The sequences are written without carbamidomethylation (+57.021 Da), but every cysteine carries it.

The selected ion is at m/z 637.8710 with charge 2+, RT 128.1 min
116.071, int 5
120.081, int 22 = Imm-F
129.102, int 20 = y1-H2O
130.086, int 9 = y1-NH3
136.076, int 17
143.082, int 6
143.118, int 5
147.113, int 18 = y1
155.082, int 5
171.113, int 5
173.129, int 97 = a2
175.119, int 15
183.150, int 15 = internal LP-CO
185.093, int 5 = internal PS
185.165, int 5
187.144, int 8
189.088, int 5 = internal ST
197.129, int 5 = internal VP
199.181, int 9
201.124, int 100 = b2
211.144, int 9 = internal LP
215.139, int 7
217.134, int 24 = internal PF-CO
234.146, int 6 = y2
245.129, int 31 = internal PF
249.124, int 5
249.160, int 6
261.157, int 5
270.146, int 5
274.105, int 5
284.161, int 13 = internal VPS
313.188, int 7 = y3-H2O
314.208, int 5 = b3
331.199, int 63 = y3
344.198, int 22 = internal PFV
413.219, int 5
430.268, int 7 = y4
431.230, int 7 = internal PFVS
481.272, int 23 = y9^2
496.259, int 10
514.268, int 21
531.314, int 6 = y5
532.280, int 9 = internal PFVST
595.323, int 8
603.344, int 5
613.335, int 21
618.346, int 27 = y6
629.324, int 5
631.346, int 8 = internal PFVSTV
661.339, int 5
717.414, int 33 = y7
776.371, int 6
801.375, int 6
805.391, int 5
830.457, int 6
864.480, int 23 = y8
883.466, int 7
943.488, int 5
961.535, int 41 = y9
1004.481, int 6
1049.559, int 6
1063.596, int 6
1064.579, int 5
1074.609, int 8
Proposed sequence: TVLPFVSTVPSK
Probability correct: 99%
Elemental formula: C60H99N13O17; Calculated mass: 1273.7282 Da; Share of listed intensity explained: 72%; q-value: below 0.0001; From protein: Integrin beta-7 (ITGB7, P26010); Species: Homo sapiens; Residues whose order the peaks leave open: T1-V2

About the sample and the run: Organism of origin: Homo sapiens. Conditions of this sample: strain: OSU-CLL; material: cells; treatment: alkyne-tagged analog 19; time: 2 h; extract: click-chemistry biotin azide streptavidin pull-down, tryptic digest. Proteolysis: trypsin. Measured on Orbitrap Fusion Lumos (HCD).